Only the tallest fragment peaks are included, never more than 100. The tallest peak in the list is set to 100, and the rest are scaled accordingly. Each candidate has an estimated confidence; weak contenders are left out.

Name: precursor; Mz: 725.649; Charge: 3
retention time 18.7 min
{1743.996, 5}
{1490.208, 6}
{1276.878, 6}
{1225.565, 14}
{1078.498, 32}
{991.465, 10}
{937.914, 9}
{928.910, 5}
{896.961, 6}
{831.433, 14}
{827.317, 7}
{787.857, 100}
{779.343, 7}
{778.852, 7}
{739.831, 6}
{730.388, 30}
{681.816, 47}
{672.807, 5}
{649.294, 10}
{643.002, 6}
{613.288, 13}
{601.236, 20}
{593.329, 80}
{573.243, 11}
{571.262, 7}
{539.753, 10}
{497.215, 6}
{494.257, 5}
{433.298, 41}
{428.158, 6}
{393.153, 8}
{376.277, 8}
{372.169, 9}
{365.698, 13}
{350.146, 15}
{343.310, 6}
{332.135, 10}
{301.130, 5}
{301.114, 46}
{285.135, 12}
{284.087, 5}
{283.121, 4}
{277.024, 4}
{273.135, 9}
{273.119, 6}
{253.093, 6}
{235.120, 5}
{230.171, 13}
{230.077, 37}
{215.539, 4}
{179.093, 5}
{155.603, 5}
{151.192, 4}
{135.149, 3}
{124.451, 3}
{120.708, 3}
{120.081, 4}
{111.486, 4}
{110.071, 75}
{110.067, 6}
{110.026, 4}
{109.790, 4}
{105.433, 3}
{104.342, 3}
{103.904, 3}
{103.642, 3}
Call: NDAYHPDHFSC(+57.02)THC(+57.02)GK(+229.16)
Assignment confidence: 99%
Chemical formula: C89[13C]4H132N27[15N]O29S2
Monoisotopic mass: 2173.9261 Da
Bond coverage: 12 of 15
From protein: LIM zinc finger domain containing 2 (LIMS2, A0ABI7YP24)
Peak labels: 376.277 y(1) +K(+229.16), 433.298 y(2) +G, 593.329 y(3) +C(+57.02), 730.388 y(4) +H, 365.698 y(4)²⁺, 831.433 y(5) +T, 991.465 y(6) +C(+57.02), 1078.498 y(7) +S, 539.753 y(7)²⁺, 1225.565 y(8) +F, 613.288 y(8)²⁺, 681.816 y(9)²⁺ +H, 787.857 y(11)²⁺ +PD, 937.914 y(13)²⁺ +YH, 649.294 y(14)³⁺ +A, 230.077 b(2) +ND, 301.114 b(3) +A, 601.236 b(5) +YH, 672.807 y(9)-H2O²⁺, 778.852 y(11)-H2O²⁺, 779.343 y(11)-NH3²⁺, 928.910 y(13)-H2O²⁺, 284.087 b(3)-NH3, 273.119 a(3), 573.243 a(5), 235.120 internal HP, 253.093 internal DH, 273.135 internal YH-CO, 285.135 internal HF, 301.130 internal YH, 350.146 internal HPD, 372.169 internal AYH, 497.215 internal PDHF, 110.071 imm H, 120.081 imm F, 230.171 intact tag

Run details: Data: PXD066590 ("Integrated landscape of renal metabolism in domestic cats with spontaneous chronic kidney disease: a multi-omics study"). The sample analysed here came from Felis catus. Sample conditions: material: kidney medulla. The digest was prepared with trypsin. The measurements were made on Orbitrap Fusion Lumos.